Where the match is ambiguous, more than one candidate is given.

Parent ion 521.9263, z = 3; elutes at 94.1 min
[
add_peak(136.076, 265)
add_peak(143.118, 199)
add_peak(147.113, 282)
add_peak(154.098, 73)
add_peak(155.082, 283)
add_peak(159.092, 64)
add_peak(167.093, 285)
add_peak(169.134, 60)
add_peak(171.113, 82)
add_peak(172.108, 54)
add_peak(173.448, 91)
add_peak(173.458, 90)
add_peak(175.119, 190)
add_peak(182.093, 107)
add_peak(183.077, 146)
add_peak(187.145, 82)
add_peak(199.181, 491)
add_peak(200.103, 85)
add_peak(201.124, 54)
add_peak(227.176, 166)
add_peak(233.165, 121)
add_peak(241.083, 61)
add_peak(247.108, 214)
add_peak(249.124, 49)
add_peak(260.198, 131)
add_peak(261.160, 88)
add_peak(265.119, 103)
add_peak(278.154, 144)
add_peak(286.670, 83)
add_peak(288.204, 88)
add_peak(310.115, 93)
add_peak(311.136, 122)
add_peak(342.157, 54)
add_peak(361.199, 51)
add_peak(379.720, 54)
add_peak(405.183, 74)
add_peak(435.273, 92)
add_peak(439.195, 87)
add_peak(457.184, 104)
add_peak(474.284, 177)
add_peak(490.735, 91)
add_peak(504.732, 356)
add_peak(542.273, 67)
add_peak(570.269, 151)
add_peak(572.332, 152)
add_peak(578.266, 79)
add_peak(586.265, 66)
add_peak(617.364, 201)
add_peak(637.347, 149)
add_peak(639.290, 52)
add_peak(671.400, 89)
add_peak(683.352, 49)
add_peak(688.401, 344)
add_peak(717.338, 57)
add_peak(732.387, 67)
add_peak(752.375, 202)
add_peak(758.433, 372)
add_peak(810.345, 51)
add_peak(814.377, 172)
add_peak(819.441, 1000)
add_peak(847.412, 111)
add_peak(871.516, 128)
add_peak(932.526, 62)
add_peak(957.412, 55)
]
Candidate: QAQEFIDH[+57.0215]FIMK 0.40
Precursor neutral mass: 1562.757 Da
Labelled peaks: 147.113 y1, 278.154 y2, 732.387 y5, 847.412 y6, 200.103 b2, 182.093 b2-H2O, 183.077 b2-NH3, 311.136 b3-NH3, 439.195 b4-H2O, 586.265 b5-H2O, 814.377 b7-H2O, 504.732 b8-H2O²⁺, 578.266 b9-H2O²⁺, 172.108 a2, 457.184 int. DH[+57.0215]F, 570.269 int. FIDH[+57.0215]

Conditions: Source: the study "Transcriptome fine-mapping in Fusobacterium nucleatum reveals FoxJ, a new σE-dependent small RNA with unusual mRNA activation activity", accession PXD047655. The sample material stems from Fusobacterium nucleatum subsp. nucleatum ATCC 23726. Peptides were produced with trypsin as the protease. Data were collected with HCD fragmentation on Orbitrap Fusion.